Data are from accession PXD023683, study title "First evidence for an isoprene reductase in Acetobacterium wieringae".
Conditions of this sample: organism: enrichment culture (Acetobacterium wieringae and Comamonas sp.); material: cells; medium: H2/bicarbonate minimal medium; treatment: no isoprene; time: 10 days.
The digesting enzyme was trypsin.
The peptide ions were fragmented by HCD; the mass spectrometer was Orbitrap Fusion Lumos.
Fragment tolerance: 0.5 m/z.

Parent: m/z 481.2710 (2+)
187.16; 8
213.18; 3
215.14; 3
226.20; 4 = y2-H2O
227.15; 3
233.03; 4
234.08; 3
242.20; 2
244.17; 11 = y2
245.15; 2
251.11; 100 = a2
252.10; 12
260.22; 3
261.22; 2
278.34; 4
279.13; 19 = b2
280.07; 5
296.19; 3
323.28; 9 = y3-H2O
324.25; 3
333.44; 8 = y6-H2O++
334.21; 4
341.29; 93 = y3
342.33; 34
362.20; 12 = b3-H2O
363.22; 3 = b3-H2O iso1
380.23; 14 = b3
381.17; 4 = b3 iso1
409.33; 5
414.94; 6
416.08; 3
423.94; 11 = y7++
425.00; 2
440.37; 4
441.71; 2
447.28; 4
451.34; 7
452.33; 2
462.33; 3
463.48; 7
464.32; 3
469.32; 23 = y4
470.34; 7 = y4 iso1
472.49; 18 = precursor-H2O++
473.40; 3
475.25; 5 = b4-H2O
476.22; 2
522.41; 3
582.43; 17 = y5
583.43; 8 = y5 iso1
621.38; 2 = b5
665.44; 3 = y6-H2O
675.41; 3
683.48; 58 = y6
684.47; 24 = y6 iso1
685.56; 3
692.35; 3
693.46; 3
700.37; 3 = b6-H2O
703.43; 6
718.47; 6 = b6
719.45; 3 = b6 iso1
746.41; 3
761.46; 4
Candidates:
1) DYTIKPPK (confident, 99%)
Chemical formula: C45H72N10O13
Explained intensity: 72%
Backbone bonds with an ion: 6 of 7
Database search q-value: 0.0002
Neutral mass: 960.527 Da